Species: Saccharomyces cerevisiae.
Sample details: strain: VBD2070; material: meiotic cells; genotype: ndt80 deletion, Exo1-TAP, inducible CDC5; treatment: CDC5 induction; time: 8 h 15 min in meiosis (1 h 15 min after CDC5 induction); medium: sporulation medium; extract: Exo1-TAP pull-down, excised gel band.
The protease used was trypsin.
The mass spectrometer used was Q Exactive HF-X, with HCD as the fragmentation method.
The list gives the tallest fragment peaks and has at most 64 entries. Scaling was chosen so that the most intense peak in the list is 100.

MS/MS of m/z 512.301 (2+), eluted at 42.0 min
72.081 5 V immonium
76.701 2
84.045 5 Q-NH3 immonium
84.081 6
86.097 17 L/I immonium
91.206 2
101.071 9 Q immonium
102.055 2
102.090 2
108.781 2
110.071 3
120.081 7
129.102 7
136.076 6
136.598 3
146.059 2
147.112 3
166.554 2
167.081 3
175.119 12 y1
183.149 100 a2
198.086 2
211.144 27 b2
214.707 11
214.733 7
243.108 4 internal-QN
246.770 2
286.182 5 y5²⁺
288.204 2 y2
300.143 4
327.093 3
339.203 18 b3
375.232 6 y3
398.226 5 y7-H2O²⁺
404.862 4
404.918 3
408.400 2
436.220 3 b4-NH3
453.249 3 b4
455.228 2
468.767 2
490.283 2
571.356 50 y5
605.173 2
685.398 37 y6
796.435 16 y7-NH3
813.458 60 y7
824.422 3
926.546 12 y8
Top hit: PIQNPVSLR (confident)
Modifications: none | Calculated mass: 1022.5873 Da | Bonds covered: 7 of 8 | Protein match: Exodeoxyribonuclease 1 (EXO1, P39875) | Species: Saccharomyces cerevisiae